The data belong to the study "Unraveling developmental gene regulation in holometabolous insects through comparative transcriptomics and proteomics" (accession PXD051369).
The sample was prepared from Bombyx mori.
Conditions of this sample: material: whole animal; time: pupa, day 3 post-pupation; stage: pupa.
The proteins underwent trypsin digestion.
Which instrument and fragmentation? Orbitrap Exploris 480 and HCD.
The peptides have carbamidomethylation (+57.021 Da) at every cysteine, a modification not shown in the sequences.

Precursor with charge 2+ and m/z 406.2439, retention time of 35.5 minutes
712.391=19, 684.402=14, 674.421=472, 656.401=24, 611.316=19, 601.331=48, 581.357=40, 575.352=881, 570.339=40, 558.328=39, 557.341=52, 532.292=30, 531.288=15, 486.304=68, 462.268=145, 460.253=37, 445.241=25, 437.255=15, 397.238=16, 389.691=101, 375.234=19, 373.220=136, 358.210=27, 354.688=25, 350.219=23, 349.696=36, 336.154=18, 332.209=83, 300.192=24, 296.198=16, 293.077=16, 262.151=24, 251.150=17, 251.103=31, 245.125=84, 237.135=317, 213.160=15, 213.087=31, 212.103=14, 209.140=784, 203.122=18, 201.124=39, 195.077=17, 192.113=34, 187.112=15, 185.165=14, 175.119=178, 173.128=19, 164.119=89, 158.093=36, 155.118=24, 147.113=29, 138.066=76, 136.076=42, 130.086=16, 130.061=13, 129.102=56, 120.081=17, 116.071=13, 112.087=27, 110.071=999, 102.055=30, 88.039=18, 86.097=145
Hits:
1. HVLSISR - confident
Modified residues: none; Error: +2.5 ppm; Explained intensity: 78%; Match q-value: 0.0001; Neutral mass: 810.473 Da; Order not shown by the fragments: none
Annotated peaks: 175.119 y1; 262.151 y2; 375.234 y3; 462.268 y4; 575.352 y5; 674.421 y6; 237.135 b2; 350.219 b3; 437.255 b4; 158.093 y1-NH3; 245.125 y2-NH3; 358.210 y3-NH3; 445.241 y4-NH3; 557.341 y5-H2O; 558.328 y5-NH3; 332.209 b3-H2O; 209.140 a2; 397.238 parent-H2O(2+); 173.128 int LS-CO; 185.165 int VL-CO; 201.124 int LS; 213.160 int VL; 300.192 int VLS; 86.097 Imm-L/I; 110.071 Imm-H; 112.087 Imm-R-NH3